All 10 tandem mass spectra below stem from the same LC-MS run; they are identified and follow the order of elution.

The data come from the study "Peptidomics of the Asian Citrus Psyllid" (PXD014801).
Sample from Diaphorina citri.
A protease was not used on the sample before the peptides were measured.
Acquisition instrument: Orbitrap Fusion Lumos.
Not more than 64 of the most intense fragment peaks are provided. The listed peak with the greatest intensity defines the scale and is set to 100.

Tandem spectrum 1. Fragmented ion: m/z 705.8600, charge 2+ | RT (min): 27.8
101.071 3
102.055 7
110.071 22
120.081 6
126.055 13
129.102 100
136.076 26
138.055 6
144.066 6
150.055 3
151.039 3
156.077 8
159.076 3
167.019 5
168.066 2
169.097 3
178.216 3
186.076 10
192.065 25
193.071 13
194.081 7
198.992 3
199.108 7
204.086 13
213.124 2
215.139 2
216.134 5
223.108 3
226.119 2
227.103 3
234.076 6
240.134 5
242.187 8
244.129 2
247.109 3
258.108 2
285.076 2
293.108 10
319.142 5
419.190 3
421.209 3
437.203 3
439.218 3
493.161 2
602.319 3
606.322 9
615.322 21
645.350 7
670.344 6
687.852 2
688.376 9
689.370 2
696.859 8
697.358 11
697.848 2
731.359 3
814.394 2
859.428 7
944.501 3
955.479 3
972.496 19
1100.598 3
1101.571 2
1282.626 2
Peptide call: KSSALDEQLKEY (0.99)
Labelled peaks:
101.071 3 Imm-Q
102.055 7 Imm-E
110.071 22 n/a
120.081 6 n/a
126.055 13 n/a
129.102 100 n/a
136.076 26 Imm-Y
138.055 6 n/a
144.066 6 n/a
150.055 3 n/a
151.039 3 n/a
156.077 8 n/a
159.076 3 n/a
167.019 5 n/a
168.066 2 n/a
169.097 3 n/a
178.216 3 n/a
186.076 10 n/a
192.065 25 n/a
193.071 13 n/a
194.081 7 n/a
198.992 3 n/a
199.108 7 b2-NH3
204.086 13 n/a
213.124 2 n/a
215.139 2 n/a
216.134 5 b2
223.108 3 n/a
226.119 2 n/a
227.103 3 n/a
234.076 6 n/a
240.134 5 n/a
242.187 8 n/a
244.129 2 n/a
247.109 3 n/a
258.108 2 n/a
285.076 2 n/a
293.108 10 y2-H2O
319.142 5 n/a
419.190 3 n/a
421.209 3 y3-H2O
437.203 3 n/a
439.218 3 y3
493.161 2 n/a
602.319 3 b6
606.322 9 b11-H2O^2
615.322 21 b11^2
645.350 7 n/a
670.344 6 n/a
687.852 2 n/a
688.376 9 n/a
689.370 2 n/a
696.859 8 precursor-H2O^2
697.358 11 precursor-NH3^2
697.848 2 n/a
731.359 3 b7
814.394 2 n/a
859.428 7 b8
944.501 3 a9
955.479 3 b9-NH3
972.496 19 b9
1100.598 3 b10
1101.571 2 n/a
1282.626 2 y11

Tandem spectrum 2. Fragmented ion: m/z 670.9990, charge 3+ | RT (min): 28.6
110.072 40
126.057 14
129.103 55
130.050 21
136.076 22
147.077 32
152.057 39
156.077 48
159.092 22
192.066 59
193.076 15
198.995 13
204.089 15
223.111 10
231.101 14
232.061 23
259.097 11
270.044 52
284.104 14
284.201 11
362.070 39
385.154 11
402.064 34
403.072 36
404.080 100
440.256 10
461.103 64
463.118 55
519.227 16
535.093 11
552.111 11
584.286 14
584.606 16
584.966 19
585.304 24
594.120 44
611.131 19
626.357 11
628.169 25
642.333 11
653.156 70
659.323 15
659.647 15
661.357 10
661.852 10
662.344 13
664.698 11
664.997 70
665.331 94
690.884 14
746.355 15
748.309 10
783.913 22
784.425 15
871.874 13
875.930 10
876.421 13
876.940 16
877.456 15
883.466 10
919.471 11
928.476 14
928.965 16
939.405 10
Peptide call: EEWWEKRQKNLVGGDH (0.90)
Labelled peaks:
110.072 40 Imm-H
126.057 14 n/a
129.103 55 n/a
130.050 21 n/a
136.076 22 n/a
147.077 32 n/a
152.057 39 n/a
156.077 48 y1
159.092 22 Imm-W
192.066 59 n/a
193.076 15 y4^2
198.995 13 n/a
204.089 15 n/a
223.111 10 n/a
231.101 14 a2
232.061 23 n/a
259.097 11 b2
270.044 52 n/a
284.104 14 n/a
284.201 11 n/a
362.070 39 n/a
385.154 11 y4
402.064 34 n/a
403.072 36 n/a
404.080 100 n/a
440.256 10 n/a
461.103 64 n/a
463.118 55 n/a
519.227 16 n/a
535.093 11 n/a
552.111 11 n/a
584.286 14 n/a
584.606 16 n/a
584.966 19 n/a
585.304 24 n/a
594.120 44 n/a
611.131 19 n/a
626.357 11 y11^2
628.169 25 n/a
642.333 11 n/a
653.156 70 n/a
659.323 15 n/a
659.647 15 n/a
661.357 10 n/a
661.852 10 n/a
662.344 13 n/a
664.698 11 n/a
664.997 70 precursor-H2O^3
665.331 94 precursor-NH3^3
690.884 14 y12^2
746.355 15 n/a
748.309 10 n/a
783.913 22 y13^2
784.425 15 n/a
871.874 13 n/a
875.930 10 n/a
876.421 13 n/a
876.940 16 y14^2
877.456 15 n/a
883.466 10 n/a
919.471 11 b15-H2O^2
928.476 14 b15^2
928.965 16 n/a
939.405 10 n/a

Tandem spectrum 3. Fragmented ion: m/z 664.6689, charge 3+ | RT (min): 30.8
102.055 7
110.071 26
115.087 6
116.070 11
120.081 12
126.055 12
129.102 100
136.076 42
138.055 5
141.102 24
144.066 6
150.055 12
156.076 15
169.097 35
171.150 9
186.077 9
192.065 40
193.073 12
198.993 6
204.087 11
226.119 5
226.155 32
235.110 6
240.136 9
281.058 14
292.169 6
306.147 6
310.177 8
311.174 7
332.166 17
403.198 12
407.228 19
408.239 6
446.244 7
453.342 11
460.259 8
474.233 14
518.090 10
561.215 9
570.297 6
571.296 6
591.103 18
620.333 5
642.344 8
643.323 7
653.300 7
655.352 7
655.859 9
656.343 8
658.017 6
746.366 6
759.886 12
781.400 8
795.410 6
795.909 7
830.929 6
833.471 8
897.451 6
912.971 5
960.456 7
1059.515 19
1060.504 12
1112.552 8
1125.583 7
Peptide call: PAYAAPAYKPAYSAYPKY (0.99)
Labelled peaks:
102.055 7 n/a
110.071 26 n/a
115.087 6 n/a
116.070 11 n/a
120.081 12 n/a
126.055 12 n/a
129.102 100 n/a
136.076 42 Imm-Y
138.055 5 n/a
141.102 24 a2
144.066 6 n/a
150.055 12 n/a
156.076 15 n/a
169.097 35 b2
171.150 9 n/a
186.077 9 n/a
192.065 40 n/a
193.073 12 n/a
198.993 6 n/a
204.087 11 n/a
226.119 5 n/a
226.155 32 n/a
235.110 6 n/a
240.136 9 int(AAP)
281.058 14 n/a
292.169 6 y2-H2O
306.147 6 int(AYA)
310.177 8 y2
311.174 7 int(AAPA)
332.166 17 b3
403.198 12 b4
407.228 19 y3
408.239 6 n/a
446.244 7 a5
453.342 11 n/a
460.259 8 int(PAYK)
474.233 14 b5
518.090 10 n/a
561.215 9 n/a
570.297 6 y4
571.296 6 b6
591.103 18 n/a
620.333 5 n/a
642.344 8 n/a
643.323 7 n/a
653.300 7 n/a
655.352 7 n/a
655.859 9 n/a
656.343 8 n/a
658.017 6 n/a
746.366 6 n/a
759.886 12 y13^2
781.400 8 n/a
795.410 6 y14^2
795.909 7 y14^2 M+1
830.929 6 y15^2
833.471 8 n/a
897.451 6 b17-NH3^2
912.971 5 n/a
960.456 7 n/a
1059.515 19 y9
1060.504 12 n/a
1112.552 8 n/a
1125.583 7 n/a

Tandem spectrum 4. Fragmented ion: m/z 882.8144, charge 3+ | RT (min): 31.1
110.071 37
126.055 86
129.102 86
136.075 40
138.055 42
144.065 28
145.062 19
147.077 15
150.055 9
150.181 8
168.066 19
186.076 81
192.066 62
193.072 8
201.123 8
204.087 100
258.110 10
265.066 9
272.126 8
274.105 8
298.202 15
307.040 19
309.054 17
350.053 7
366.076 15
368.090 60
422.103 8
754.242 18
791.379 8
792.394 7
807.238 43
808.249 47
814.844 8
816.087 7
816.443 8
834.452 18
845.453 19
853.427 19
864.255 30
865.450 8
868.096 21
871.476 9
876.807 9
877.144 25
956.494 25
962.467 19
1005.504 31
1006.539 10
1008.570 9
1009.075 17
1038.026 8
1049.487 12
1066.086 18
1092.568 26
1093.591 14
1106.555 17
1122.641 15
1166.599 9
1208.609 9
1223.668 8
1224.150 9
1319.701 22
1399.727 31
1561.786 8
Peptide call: LSDSLDKVNQKVNIYKRQLQEQ (0.90)
Labelled peaks:
110.071 37 n/a
126.055 86 n/a
129.102 86 n/a
136.075 40 Imm-Y
138.055 42 n/a
144.065 28 n/a
145.062 19 n/a
147.077 15 y1
150.055 9 n/a
150.181 8 n/a
168.066 19 n/a
186.076 81 n/a
192.066 62 n/a
193.072 8 n/a
201.123 8 b2
204.087 100 n/a
258.110 10 y2-H2O
265.066 9 n/a
272.126 8 n/a
274.105 8 n/a
298.202 15 n/a
307.040 19 n/a
309.054 17 n/a
350.053 7 n/a
366.076 15 n/a
368.090 60 n/a
422.103 8 n/a
754.242 18 n/a
791.379 8 n/a
792.394 7 n/a
807.238 43 n/a
808.249 47 n/a
814.844 8 n/a
816.087 7 n/a
816.443 8 n/a
834.452 18 n/a
845.453 19 n/a
853.427 19 n/a
864.255 30 n/a
865.450 8 n/a
868.096 21 n/a
871.476 9 n/a
876.807 9 precursor-H2O^3
877.144 25 precursor-NH3^3
956.494 25 n/a
962.467 19 n/a
1005.504 31 n/a
1006.539 10 n/a
1008.570 9 y16^2
1009.075 17 y16^2 M+1
1038.026 8 n/a
1049.487 12 n/a
1066.086 18 y17^2
1092.568 26 y8
1093.591 14 n/a
1106.555 17 n/a
1122.641 15 y18^2
1166.599 9 n/a
1208.609 9 n/a
1223.668 8 y20^2
1224.150 9 n/a
1319.701 22 y10
1399.727 31 n/a
1561.786 8 n/a

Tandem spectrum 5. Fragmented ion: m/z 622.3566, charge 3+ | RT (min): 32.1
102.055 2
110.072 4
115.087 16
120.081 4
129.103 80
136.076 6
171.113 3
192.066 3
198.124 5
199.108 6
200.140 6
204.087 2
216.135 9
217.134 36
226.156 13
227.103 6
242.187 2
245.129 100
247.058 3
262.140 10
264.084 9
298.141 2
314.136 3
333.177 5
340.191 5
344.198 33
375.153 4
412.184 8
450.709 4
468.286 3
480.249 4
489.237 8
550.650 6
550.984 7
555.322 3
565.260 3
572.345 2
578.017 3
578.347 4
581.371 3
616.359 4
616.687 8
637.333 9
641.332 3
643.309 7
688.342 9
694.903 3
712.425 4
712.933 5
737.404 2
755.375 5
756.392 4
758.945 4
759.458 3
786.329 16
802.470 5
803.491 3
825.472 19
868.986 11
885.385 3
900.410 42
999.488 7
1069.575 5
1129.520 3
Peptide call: KSPELKIANKIYFAKD (0.99)
Labelled peaks:
102.055 2 Imm-E
110.072 4 n/a
115.087 16 n/a
120.081 4 Imm-F
129.103 80 n/a
136.076 6 Imm-Y
171.113 3 n/a
192.066 3 n/a
198.124 5 b2-H2O
199.108 6 b2-NH3
200.140 6 n/a
204.087 2 n/a
216.135 9 b2
217.134 36 n/a
226.156 13 n/a
227.103 6 n/a
242.187 2 n/a
245.129 100 n/a
247.058 3 n/a
262.140 10 y2
264.084 9 n/a
298.141 2 n/a
314.136 3 n/a
333.177 5 y3
340.191 5 n/a
344.198 33 n/a
375.153 4 n/a
412.184 8 n/a
450.709 4 n/a
468.286 3 n/a
480.249 4 y4
489.237 8 n/a
550.650 6 y14^3
550.984 7 y14^3 M+1
555.322 3 b5
565.260 3 n/a
572.345 2 n/a
578.017 3 n/a
578.347 4 n/a
581.371 3 n/a
616.359 4 precursor-H2O^3
616.687 8 precursor-NH3^3
637.333 9 n/a
641.332 3 n/a
643.309 7 y5
688.342 9 n/a
694.903 3 n/a
712.425 4 y12^2
712.933 5 y12^2 M+1
737.404 2 n/a
755.375 5 n/a
756.392 4 y6
758.945 4 n/a
759.458 3 n/a
786.329 16 n/a
802.470 5 b14^2
803.491 3 n/a
825.472 19 y14^2
868.986 11 y15^2
885.385 3 n/a
900.410 42 n/a
999.488 7 n/a
1069.575 5 y9
1129.520 3 n/a

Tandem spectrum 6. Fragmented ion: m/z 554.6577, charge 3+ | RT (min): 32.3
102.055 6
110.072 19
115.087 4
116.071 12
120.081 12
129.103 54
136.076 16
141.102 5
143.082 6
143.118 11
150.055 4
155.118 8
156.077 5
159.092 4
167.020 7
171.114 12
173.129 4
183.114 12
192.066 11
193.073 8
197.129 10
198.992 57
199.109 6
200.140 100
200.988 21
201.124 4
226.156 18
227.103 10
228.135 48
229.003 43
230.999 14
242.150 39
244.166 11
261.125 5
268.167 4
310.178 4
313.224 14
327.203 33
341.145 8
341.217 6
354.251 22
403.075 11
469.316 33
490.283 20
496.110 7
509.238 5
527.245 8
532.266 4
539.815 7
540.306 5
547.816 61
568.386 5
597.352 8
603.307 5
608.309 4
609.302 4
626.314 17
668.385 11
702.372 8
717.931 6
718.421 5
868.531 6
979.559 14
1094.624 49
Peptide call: NLVAAVPENSVVPKKP (0.99)
Labelled peaks:
102.055 6 Imm-E
110.072 19 n/a
115.087 4 int(AA-CO)
116.071 12 y1
120.081 12 n/a
129.103 54 n/a
136.076 16 n/a
141.102 5 n/a
143.082 6 int(AA)
143.118 11 int(VA-CO)
150.055 4 n/a
155.118 8 n/a
156.077 5 n/a
159.092 4 n/a
167.020 7 n/a
171.114 12 int(VA)
173.129 4 n/a
183.114 12 n/a
192.066 11 n/a
193.073 8 n/a
197.129 10 int(VP)
198.992 57 n/a
199.109 6 int(PE-CO)
200.140 100 a2
200.988 21 n/a
201.124 4 n/a
226.156 18 y2-H2O
227.103 10 int(PE)
228.135 48 b2
229.003 43 n/a
230.999 14 n/a
242.150 39 int(VAA)
244.166 11 y2
261.125 5 n/a
268.167 4 int(AVP)
310.178 4 b3-NH3
313.224 14 n/a
327.203 33 b3
341.145 8 int(PEN)
341.217 6 int(VAAV)
354.251 22 y3-H2O
403.075 11 n/a
469.316 33 y4
490.283 20 y9-H2O^2
496.110 7 n/a
509.238 5 n/a
527.245 8 int(PENSV)
532.266 4 n/a
539.815 7 n/a
540.306 5 n/a
547.816 61 y10^2
568.386 5 y5
597.352 8 y11^2
603.307 5 n/a
608.309 4 n/a
609.302 4 n/a
626.314 17 int(PENSVV)
668.385 11 y13^2
702.372 8 n/a
717.931 6 y14^2
718.421 5 n/a
868.531 6 y8
979.559 14 y9-H2O
1094.624 49 y10

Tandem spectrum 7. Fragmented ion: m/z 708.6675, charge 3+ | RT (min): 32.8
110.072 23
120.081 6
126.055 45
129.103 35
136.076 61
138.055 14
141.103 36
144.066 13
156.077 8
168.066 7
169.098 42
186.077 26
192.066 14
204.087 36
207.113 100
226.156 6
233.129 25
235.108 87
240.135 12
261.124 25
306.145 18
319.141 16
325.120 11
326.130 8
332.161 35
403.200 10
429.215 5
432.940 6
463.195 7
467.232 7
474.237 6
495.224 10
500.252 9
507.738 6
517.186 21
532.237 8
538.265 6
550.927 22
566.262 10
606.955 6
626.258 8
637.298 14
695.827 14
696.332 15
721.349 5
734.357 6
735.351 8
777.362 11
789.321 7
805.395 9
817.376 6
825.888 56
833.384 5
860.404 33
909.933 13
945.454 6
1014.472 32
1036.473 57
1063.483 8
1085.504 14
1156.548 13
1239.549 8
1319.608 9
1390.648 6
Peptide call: AYAPAPYAYAAPKYYGSHY (0.99)
Labelled peaks:
110.072 23 Imm-H
120.081 6 n/a
126.055 45 n/a
129.103 35 n/a
136.076 61 Imm-Y
138.055 14 n/a
141.103 36 int(AP-CO)
144.066 13 n/a
156.077 8 n/a
168.066 7 n/a
169.098 42 int(AP)
186.077 26 n/a
192.066 14 n/a
204.087 36 n/a
207.113 100 a2
226.156 6 int(PK)
233.129 25 int(PY-CO)
235.108 87 b2
240.135 12 int(APA)
261.124 25 int(PY)
306.145 18 b3
319.141 16 y2
325.120 11 n/a
326.130 8 n/a
332.161 35 int(YAP)
403.200 10 b4
429.215 5 int(PAPY)
432.940 6 n/a
463.195 7 y4
467.232 7 n/a
474.237 6 b5
495.224 10 int(PYAY)
500.252 9 int(PAPYA)
507.738 6 y8^2
517.186 21 n/a
532.237 8 n/a
538.265 6 n/a
550.927 22 n/a
566.262 10 int(PYAYA)
606.955 6 y16^3
626.258 8 y5
637.298 14 int(PYAYAA)
695.827 14 y12^2
696.332 15 y12^2 M+1
721.349 5 n/a
734.357 6 b7
735.351 8 n/a
777.362 11 y13^2
789.321 7 y6
805.395 9 b8
817.376 6 y14-NH3^2
825.888 56 y14^2
833.384 5 n/a
860.404 33 n/a
909.933 13 y16^2
945.454 6 y17^2
1014.472 32 y8
1036.473 57 n/a
1063.483 8 n/a
1085.504 14 y9
1156.548 13 y10
1239.549 8 n/a
1319.608 9 y11
1390.648 6 y12

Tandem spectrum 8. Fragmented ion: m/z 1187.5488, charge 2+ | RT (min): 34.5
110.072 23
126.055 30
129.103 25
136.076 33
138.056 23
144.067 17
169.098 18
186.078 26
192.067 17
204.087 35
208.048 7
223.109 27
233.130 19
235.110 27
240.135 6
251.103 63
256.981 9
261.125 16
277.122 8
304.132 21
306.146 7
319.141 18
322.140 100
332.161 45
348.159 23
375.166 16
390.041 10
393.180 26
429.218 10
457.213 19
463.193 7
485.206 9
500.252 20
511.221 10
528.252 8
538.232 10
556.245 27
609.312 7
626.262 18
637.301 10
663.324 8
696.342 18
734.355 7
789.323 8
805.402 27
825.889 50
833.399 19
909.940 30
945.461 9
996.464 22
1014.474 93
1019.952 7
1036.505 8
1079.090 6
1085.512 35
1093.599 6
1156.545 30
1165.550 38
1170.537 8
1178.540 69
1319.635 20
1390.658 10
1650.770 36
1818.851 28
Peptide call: SYAYAPAPYAYAAPKYYGSHY (0.99)
Labelled peaks:
110.072 23 Imm-H
126.055 30 n/a
129.103 25 n/a
136.076 33 Imm-Y
138.056 23 n/a
144.067 17 n/a
169.098 18 int(AP)
186.078 26 n/a
192.067 17 n/a
204.087 35 n/a
208.048 7 n/a
223.109 27 a2
233.130 19 int(PY-CO)
235.110 27 int(YA)
240.135 6 int(APA)
251.103 63 b2
256.981 9 n/a
261.125 16 int(PY)
277.122 8 n/a
304.132 21 b3-H2O
306.146 7 int(AYA)
319.141 18 y2
322.140 100 b3
332.161 45 int(YAP)
348.159 23 n/a
375.166 16 n/a
390.041 10 n/a
393.180 26 n/a
429.218 10 int(PAPY)
457.213 19 a4
463.193 7 y4
485.206 9 b4
500.252 20 int(PAPYA)
511.221 10 n/a
528.252 8 a5
538.232 10 b5-H2O
556.245 27 b5
609.312 7 n/a
626.262 18 y5
637.301 10 int(PYAYAA)
663.324 8 n/a
696.342 18 int(PKYYGS)
734.355 7 n/a
789.323 8 y6
805.402 27 n/a
825.889 50 y14^2
833.399 19 n/a
909.940 30 y16^2
945.461 9 y17^2
996.464 22 y8-H2O
1014.474 93 y8
1019.952 7 n/a
1036.505 8 n/a
1079.090 6 n/a
1085.512 35 y9
1093.599 6 n/a
1156.545 30 y10
1165.550 38 n/a
1170.537 8 n/a
1178.540 69 precursor-H2O^2
1319.635 20 y11
1390.658 10 y12
1650.770 36 y14
1818.851 28 y16

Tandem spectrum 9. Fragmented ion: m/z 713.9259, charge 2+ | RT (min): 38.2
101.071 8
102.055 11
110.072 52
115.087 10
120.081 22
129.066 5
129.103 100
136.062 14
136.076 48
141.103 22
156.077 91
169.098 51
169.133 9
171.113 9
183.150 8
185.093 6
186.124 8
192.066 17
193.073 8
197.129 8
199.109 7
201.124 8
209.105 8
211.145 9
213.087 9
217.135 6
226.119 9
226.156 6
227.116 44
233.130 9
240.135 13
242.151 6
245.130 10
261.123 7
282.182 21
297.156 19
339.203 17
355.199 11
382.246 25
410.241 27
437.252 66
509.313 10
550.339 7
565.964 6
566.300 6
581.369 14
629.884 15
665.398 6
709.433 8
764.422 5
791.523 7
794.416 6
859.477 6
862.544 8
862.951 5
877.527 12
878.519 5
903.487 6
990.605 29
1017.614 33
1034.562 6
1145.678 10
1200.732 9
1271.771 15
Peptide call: PALGAPEKLIPIAH (0.99)
Labelled peaks:
101.071 8 int(GA-CO)
102.055 11 Imm-E
110.072 52 Imm-H
115.087 10 n/a
120.081 22 n/a
129.066 5 int(GA)
129.103 100 n/a
136.062 14 n/a
136.076 48 n/a
141.103 22 a2
156.077 91 y1
169.098 51 b2
169.133 9 n/a
171.113 9 int(LG)
183.150 8 int(IP-CO)
185.093 6 n/a
186.124 8 n/a
192.066 17 n/a
193.073 8 n/a
197.129 8 n/a
199.109 7 n/a
201.124 8 n/a
209.105 8 y2-H2O
211.145 9 int(IP)
213.087 9 n/a
217.135 6 n/a
226.119 9 int(GAP)
226.156 6 n/a
227.116 44 y2
233.130 9 n/a
240.135 13 n/a
242.151 6 int(ALG)
245.130 10 n/a
261.123 7 n/a
282.182 21 b3
297.156 19 n/a
339.203 17 b4
355.199 11 int(PEK)
382.246 25 a5
410.241 27 b5
437.252 66 y4
509.313 10 y9^2
550.339 7 y5
565.964 6 n/a
566.300 6 n/a
581.369 14 int(PEKLI)
629.884 15 y12^2
665.398 6 y13^2
709.433 8 n/a
764.422 5 b8
791.523 7 y7
794.416 6 n/a
859.477 6 n/a
862.544 8 n/a
862.951 5 n/a
877.527 12 b9
878.519 5 n/a
903.487 6 n/a
990.605 29 b10
1017.614 33 y9
1034.562 6 n/a
1145.678 10 y11
1200.732 9 b12
1271.771 15 b13

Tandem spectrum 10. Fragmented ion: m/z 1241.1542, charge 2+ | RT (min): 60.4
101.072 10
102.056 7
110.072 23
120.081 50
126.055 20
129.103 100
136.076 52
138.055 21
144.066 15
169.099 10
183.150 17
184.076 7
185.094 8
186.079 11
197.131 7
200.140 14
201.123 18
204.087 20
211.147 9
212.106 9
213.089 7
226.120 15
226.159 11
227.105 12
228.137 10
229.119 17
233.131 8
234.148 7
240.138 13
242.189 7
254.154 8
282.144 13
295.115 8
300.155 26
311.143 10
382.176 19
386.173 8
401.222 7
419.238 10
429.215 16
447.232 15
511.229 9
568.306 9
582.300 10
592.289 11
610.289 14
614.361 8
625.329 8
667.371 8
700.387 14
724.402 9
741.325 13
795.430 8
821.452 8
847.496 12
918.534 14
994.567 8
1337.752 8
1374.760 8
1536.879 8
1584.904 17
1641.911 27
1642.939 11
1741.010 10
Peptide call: EVAFYMVGPIEEVVAKAETLAKS (0.99)
Labelled peaks:
101.072 10 n/a
102.056 7 a1
110.072 23 n/a
120.081 50 Imm-F
126.055 20 n/a
129.103 100 n/a
136.076 52 Imm-Y
138.055 21 n/a
144.066 15 n/a
169.099 10 n/a
183.150 17 n/a
184.076 7 n/a
185.094 8 n/a
186.079 11 n/a
197.131 7 n/a
200.140 14 n/a
201.123 18 a2
204.087 20 n/a
211.147 9 n/a
212.106 9 n/a
213.089 7 n/a
226.120 15 n/a
226.159 11 n/a
227.105 12 n/a
228.137 10 n/a
229.119 17 b2
233.131 8 n/a
234.148 7 y2
240.138 13 n/a
242.189 7 n/a
254.154 8 int(VGP)
282.144 13 b3-H2O
295.115 8 n/a
300.155 26 b3
311.143 10 n/a
382.176 19 int(AFY)
386.173 8 n/a
401.222 7 n/a
419.238 10 n/a
429.215 16 b4-H2O
447.232 15 b4
511.229 9 n/a
568.306 9 n/a
582.300 10 a5
592.289 11 b5-H2O
610.289 14 b5
614.361 8 y12-H2O^2
625.329 8 n/a
667.371 8 int(PIEEVV)
700.387 14 n/a
724.402 9 n/a
741.325 13 b6
795.430 8 n/a
821.452 8 y16^2
847.496 12 y8
918.534 14 y9
994.567 8 n/a
1337.752 8 n/a
1374.760 8 y13
1536.879 8 n/a
1584.904 17 y15
1641.911 27 y16
1642.939 11 n/a
1741.010 10 y17